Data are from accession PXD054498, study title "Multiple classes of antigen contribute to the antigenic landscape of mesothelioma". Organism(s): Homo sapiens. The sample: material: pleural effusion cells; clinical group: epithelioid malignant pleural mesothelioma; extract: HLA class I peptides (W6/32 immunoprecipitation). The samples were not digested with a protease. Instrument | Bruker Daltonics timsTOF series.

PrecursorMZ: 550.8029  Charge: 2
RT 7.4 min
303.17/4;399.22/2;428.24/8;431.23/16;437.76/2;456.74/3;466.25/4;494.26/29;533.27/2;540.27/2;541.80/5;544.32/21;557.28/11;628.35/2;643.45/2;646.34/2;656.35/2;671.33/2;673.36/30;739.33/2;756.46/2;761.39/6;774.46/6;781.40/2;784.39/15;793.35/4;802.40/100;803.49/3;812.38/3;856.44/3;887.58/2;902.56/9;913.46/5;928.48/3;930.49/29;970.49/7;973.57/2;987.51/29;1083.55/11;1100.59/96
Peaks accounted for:
ion	m/z
y3	431.23
y4	544.32
y5	673.36
y6	802.40
y7	930.49
y8	987.51
y8(2+)	494.26
b4	428.24
b5	557.28
y6-H2O	784.39
y7-NH3	913.46
y7-H2O(2+)	456.74
y8-NH3	970.49
b5-NH3	540.27
b7-NH3	781.40
precursor-H2O(2+)	541.80
precursor	1100.59
Assignment: IGKEEIQQR
Chance of being right: 99%
Mods: none; Precursor mass error: -6.6 ppm; Matched intensity: 83%; Bond coverage: 6 of 8; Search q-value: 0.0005; Taxon: Homo sapiens